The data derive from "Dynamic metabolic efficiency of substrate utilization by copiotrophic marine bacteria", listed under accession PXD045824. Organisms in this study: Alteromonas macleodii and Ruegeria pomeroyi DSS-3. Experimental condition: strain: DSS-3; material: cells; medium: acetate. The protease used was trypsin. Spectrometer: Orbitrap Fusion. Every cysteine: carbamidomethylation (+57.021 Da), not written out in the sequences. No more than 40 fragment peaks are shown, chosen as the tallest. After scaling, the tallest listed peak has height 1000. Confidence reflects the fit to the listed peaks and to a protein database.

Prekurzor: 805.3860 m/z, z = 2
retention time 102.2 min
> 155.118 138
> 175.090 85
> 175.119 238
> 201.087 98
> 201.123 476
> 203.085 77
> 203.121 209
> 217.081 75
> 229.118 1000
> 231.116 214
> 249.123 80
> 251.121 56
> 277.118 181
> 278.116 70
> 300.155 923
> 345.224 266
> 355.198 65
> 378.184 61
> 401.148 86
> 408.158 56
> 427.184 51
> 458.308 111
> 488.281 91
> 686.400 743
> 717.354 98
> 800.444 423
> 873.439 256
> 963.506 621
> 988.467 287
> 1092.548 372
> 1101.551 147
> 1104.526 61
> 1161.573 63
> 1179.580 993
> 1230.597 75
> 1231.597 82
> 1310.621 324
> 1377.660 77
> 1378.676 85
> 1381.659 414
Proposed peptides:
1) VEAMSEYNPMLGLR [0.99]
Mods: none
Formula: C69H112N18O22S2
Explained intensity: 74%
Bond coverage: 10 of 13
Observed mass: 1608.757 Da
Matched peaks:
> 155.118 138 [?]
> 175.090 85 [AM-CO internal]
> 175.119 238 [y1]
> 201.087 98 [EA internal]
> 201.123 476 [a2]
> 203.085 77 [AM internal]
> 203.121 209 [?]
> 217.081 75 [SE internal]
> 229.118 1000 [b2]
> 231.116 214 [?]
> 249.123 80 [?]
> 251.121 56 [?]
> 277.118 181 [?]
> 278.116 70 [?]
> 300.155 923 [b3]
> 345.224 266 [y3]
> 355.198 65 [?]
> 378.184 61 [?]
> 401.148 86 [?]
> 408.158 56 [?]
> 427.184 51 [?]
> 458.308 111 [y4]
> 488.281 91 [?]
> 686.400 743 [y6]
> 717.354 98 [?]
> 800.444 423 [y7]
> 873.439 256 [?]
> 963.506 621 [y8]
> 988.467 287 [?]
> 1092.548 372 [y9]
> 1101.551 147 [?]
> 1104.526 61 [?]
> 1161.573 63 [y10-H2O]
> 1179.580 993 [y10]
> 1230.597 75 [?]
> 1231.597 82 [?]
> 1310.621 324 [y11]
> 1377.660 77 [?]
> 1378.676 85 [?]
> 1381.659 414 [y12]